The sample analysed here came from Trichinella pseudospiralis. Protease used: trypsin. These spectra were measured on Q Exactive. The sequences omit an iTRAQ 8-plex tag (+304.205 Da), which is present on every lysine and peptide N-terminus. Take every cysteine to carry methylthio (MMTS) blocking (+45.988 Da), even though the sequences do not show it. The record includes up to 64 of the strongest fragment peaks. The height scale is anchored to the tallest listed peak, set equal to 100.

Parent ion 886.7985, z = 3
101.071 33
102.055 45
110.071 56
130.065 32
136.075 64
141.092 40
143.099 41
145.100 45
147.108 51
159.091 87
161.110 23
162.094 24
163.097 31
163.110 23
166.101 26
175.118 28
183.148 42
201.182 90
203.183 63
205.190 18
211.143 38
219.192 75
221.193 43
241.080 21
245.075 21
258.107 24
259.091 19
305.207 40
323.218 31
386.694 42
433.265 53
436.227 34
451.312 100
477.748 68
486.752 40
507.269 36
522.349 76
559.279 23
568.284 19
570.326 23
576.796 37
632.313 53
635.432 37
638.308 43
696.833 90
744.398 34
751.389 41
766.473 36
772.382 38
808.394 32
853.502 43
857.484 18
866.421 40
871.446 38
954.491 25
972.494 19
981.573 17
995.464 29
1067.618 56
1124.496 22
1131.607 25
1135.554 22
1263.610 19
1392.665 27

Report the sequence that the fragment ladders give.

Since the precursor at m/z 886.7985 has charge 3+, its neutral mass is 2657.374 Da.

Beginning at water plus a proton (19.018), read the y ions from the C-terminus:
y1 451.312: +432.294 = K(+304.21)
y2 522.349: +71.037 = A
y3 635.432: +113.083 = L/I
y4 766.473: +131.041 = M
y5 853.502: +87.029 = S
y6 981.573: +128.071 = Q
From the final y ion to the whole peptide (MH+): 1676.81 = residues not identified by this step

Here is the b series, read from the N-terminus and starting from a proton (1.007):
b1 433.265: +432.258 = Q with the terminal +304.21
b2 570.326: +137.061 = H
b4 772.382: +202.056 = a gap (could be D + S, in either order)
b5 871.446: +99.064 = V
b6 972.494: +101.048 = T
b7 1135.554: +163.060 = Y
b8 1263.610: +128.056 = Q
b9 1392.665: +129.055 = E

Joining the ladders at b 1392.665 and y 981.573: 285.15 = a gap (could be E + R, or V + W, in either order)

Sequence with mass gaps: QH<gap 202.056>VTYQE<gap 285.15>QSMLAK. L is written for L/I.

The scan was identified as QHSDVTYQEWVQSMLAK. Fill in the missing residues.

Gap 202.056 -> SD (202.059)
Gap 285.15 -> WV (285.148)
Calculated mass 2657.373 Da; observed 2657.374 Da.

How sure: 99%
Fragment assignments: 451.31: y1 | 522.35: y2 | 635.43: y3 | 766.47: y4 | 853.50: y5 | 981.57: y6 | 433.27: b1 | 570.33: b2 | 772.38: b4 | 386.69: b4++ | 871.45: b5 | 436.23: b5++ | 972.49: b6 | 486.75: b6++ | 1135.55: b7 | 568.28: b7++ | 1263.61: b8 | 632.31: b8++ | 1392.67: b9 | 696.83: b9++ | 954.49: b6-H2O | 477.75: b6-H2O++ | 559.28: b7-H2O++ | 258.11: internal QE | 101.07: imm. Q | 102.06: imm. E | 110.07: imm. H | 136.08: imm. Y | 159.09: imm. W | 305.21: intact tag